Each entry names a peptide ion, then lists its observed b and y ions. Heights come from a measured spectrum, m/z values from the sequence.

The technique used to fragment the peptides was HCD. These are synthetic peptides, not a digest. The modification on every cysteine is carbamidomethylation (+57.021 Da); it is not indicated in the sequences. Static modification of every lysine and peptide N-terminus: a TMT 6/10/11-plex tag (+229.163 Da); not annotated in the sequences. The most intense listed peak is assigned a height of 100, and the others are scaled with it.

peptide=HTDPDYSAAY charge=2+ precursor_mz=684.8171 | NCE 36
BEGIN PEAKS
182.081: 24.0 (y1)
253.118: 14.0 (y2)
367.229: 11.0 (b1)
398.195: 61.0 (b5(2+))
468.277: 8.0 (b2)
479.727: 9.0 (b6(2+))
523.243: 9.0 (b7(2+))
558.762: 2.0 (b8(2+))
583.304: 100.0 (b3)
795.383: 70.0 (b5)
958.447: 8.0 (b6)
1045.479: 6.0 (b7)
1116.516: 5.0 (b8)
END PEAKS

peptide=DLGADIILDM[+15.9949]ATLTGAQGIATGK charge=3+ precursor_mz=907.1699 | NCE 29
BEGIN PEAKS
376.276: 54.5 (y1)
433.297: 54.5 (y2)
534.345: 54.5 (y3)
605.382: 100.0 (y4)
701.367: 27.3 (b5)
718.466: 18.2 (y5)
775.488: 90.9 (y6)
814.451: 63.6 (b6)
903.546: 36.4 (y7)
927.535: 100.0 (b7)
974.583: 18.2 (y8)
1031.605: 63.6 (y9)
1040.619: 54.5 (b8)
1132.652: 45.5 (y10)
1155.646: 36.4 (b9)
1245.736: 18.2 (y11)
1373.718: 18.2 (b11)
1474.766: 18.2 (b12)
END PEAKS

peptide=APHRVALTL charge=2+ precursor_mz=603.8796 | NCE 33
BEGIN PEAKS
132.102: 4.0 (y1)
233.150: 15.0 (y2)
301.207: 98.0 (b1)
346.214: 17.0 (b4(2+))
395.748: 7.0 (b5(2+))
417.271: 5.0 (y4)
431.266: 22.0 (b6(2+))
453.780: 7.0 (y8(2+))
487.809: 41.0 (b7(2+))
535.319: 4.0 (b3)
538.332: 48.0 (b8(2+))
672.440: 6.0 (y6)
861.526: 3.0 (b6)
906.552: 100.0 (y8)
974.610: 4.0 (b7)
END PEAKS

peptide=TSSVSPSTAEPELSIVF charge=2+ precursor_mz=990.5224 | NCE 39
BEGIN PEAKS
166.086: 1.0 (y1)
265.155: 5.0 (y2)
331.218: 4.0 (b1)
418.250: 5.0 (b2)
505.282: 20.0 (b3)
604.350: 40.0 (b4)
691.382: 77.0 (b5)
875.467: 14.0 (b7)
976.515: 18.0 (b8)
1047.552: 30.0 (b9)
1176.595: 100.0 (b10)
1402.690: 5.0 (b12)
END PEAKS

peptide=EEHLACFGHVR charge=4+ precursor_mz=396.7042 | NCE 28
BEGIN PEAKS
175.119: 33.0 (y1)
206.127: 32.0 (y3(2+))
234.638: 10.0 (y4(2+))
274.187: 59.0 (y2)
308.172: 8.0 (y5(2+))
313.161: 83.0 (b3(2+))
320.501: 3.0 (y8(3+))
359.213: 27.0 (b1)
366.187: 17.0 (y9(3+))
369.703: 36.0 (b4(2+))
388.187: 47.0 (y6(2+))
405.221: 49.0 (b5(2+))
409.201: 3.0 (y10(3+))
411.246: 54.0 (y3)
423.706: 48.0 (y7(2+))
437.543: 3.0 (b9(3+))
468.268: 72.0 (y4)
480.248: 25.0 (y8(2+))
485.237: 58.0 (b6(2+))
488.255: 100.0 (b2)
558.771: 5.0 (b7(2+))
587.282: 10.0 (b8(2+))
615.336: 63.0 (y5)
625.314: 67.0 (b3)
738.398: 5.0 (b4)
775.367: 23.0 (y6)
809.435: 6.0 (b5)
846.404: 14.0 (y7)
END PEAKS